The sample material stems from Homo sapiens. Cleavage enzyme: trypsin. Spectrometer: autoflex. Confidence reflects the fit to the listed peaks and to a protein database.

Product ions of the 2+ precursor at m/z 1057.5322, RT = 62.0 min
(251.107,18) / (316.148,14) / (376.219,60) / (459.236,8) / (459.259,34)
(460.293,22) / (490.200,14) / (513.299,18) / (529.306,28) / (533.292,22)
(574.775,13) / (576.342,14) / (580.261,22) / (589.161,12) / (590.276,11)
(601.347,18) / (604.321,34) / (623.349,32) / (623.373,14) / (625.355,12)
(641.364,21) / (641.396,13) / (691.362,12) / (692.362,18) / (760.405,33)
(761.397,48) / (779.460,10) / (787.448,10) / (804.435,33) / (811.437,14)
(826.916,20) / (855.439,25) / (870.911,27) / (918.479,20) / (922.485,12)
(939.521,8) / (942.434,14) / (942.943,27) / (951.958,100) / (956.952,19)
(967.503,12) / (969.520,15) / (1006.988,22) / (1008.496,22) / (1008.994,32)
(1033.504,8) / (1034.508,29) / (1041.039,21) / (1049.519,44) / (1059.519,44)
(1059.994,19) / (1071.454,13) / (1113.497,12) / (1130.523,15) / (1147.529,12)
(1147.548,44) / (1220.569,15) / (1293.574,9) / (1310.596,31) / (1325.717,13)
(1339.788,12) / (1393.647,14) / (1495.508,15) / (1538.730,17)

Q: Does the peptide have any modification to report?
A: None to report.

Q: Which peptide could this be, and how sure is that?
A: VLYSLDLYNDSAHYALTR (firm)

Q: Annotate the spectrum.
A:
- b3, 376.22
- y10, 1147.55
- b7, 804.44
- y6, 760.41
- y5, 623.35
- y11, 1310.60
- y16-NH3 2+, 942.94
- y4, 460.29
- y8, 918.48
- y13, 1538.73
- y10-NH3, 1130.52
- int(SLD), 316.15
- b5, 576.34
- y16-H2O 2+, 942.43
- b6, 691.36
- b8, 967.50
- y11-NH3, 1293.57
- y9, 1033.50
- a8, 939.52

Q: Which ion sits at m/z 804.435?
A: At m/z 804.435 the ion is b7, which denotes the first 7 residues (VLYSLDL), charge 1+.

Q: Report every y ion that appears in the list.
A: y4, y5, y6, y8, y9, y10, y11 and y13.

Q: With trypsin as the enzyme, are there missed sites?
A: No site was missed.